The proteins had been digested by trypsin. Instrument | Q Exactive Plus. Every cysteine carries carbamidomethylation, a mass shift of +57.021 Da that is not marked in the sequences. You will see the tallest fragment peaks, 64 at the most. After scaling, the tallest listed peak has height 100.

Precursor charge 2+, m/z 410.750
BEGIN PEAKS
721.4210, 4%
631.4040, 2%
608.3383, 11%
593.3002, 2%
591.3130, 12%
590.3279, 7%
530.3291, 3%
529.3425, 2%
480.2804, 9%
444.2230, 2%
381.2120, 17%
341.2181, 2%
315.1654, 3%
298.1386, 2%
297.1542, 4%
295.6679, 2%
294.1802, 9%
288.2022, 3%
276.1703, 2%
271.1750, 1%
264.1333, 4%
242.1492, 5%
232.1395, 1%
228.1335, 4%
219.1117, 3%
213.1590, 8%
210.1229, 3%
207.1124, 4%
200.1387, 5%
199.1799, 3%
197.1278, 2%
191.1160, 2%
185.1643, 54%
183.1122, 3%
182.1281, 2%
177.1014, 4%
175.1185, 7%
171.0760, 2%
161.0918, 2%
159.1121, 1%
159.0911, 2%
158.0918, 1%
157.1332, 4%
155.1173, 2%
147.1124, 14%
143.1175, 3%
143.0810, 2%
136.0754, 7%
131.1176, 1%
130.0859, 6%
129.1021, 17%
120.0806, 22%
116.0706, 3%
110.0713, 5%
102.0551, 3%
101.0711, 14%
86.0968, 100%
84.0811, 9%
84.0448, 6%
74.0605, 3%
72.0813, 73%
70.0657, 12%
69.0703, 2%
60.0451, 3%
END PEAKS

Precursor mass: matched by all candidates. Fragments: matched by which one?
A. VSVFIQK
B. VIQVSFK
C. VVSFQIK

B, peptide VIQVSFK. Matching b and y ions: 2 for A, 8 for B and 2 for C.

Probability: 0.99
Fragment ions: 60.05 immonium S, 72.08 immonium V, 84.04 immonium Q-NH3, 84.08 immonium K-NH3, 86.10 immonium L/I, 101.07 immonium Q, 120.08 immonium F, 129.10 y_1-H2O, 130.09 y_1-NH3, 147.11 y_1, 185.16 a_2, 200.14 QV-CO internal, 213.16 b_2, 228.13 QV internal, 242.15 IQ internal, 276.17 y_2-H2O, 294.18 y_2, 295.67 y_5-H2O++, 297.15 QVS-H2O internal, 315.17 QVS internal, 341.22 b_3, 381.21 y_3, 480.28 y_4, 590.33 y_5-H2O, 591.31 y_5-NH3, 608.34 y_5, 721.42 y_6